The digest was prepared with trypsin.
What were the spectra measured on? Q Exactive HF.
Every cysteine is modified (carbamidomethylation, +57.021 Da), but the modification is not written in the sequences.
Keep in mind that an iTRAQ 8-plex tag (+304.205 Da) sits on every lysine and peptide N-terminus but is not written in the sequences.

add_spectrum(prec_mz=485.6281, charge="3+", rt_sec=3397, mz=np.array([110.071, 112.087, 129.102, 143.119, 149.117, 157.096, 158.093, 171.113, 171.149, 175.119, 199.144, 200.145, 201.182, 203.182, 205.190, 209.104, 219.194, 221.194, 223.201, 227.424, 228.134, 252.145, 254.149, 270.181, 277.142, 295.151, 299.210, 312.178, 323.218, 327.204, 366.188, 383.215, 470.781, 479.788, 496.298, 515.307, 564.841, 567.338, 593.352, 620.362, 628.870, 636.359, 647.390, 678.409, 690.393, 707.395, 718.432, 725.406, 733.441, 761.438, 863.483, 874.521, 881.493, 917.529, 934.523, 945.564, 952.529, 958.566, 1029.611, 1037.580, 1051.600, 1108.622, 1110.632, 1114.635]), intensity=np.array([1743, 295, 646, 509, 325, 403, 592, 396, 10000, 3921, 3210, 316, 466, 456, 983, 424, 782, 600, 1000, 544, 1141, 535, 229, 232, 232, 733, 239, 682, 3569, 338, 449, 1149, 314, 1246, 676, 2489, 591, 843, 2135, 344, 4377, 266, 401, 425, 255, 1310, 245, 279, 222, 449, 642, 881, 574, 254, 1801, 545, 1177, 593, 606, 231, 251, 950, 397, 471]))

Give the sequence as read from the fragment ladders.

The neutral mass is 1453.862 Da for the 3+ precursor at m/z 485.6281.

From the C-terminus, the y series, with water plus one proton (19.018) as its origin:
y1 175.119: +156.101 = R
y2 312.178: +137.059 = H
y3 383.215: +71.037 = A
y4 496.298: +113.083 = L/I
y5 567.338: +71.040 = A
y7 725.406: +158.068 = a gap that may be A + S, or G + T (this step gives no order)
y(n) 881.493: +156.087 = a gap that may be R, or G + V (this step gives no order)
y(n) 952.529: +71.036 = A
y(n) 1051.600: +99.071 = V
Taking the last y ion from MH+ leaves 403.27 = V with the terminal +304.21

The steps fix VVA(156.087 Da)(158.068 Da)ALAHR, where a mass stands for residues that they leave open. Read L as L or I.

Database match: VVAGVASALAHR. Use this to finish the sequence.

156.087: GV, 156.090 by calculation
158.068: AS, 158.069 by calculation
Peptide mass: 1453.867 Da (calculated).

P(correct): 0.99
Fragment matches:
ion	m/z
y_1	175.119
y_10-H2O	934.523
imm(H)	110.071
y_7-H2O	707.395
y_10	952.529
y_3	383.215
VAG internal	228.134
y_5	567.338
y_2-NH3	295.151
y_2	312.178
y_4	496.298
y_9-H2O	863.483
y_1-NH3	158.093
y_9	881.493
y_3-NH3	366.188
VAGV internal	327.204
imm(R-NH3)	112.087
y_7	725.406
y_6-H2O	636.359
y_11	1051.600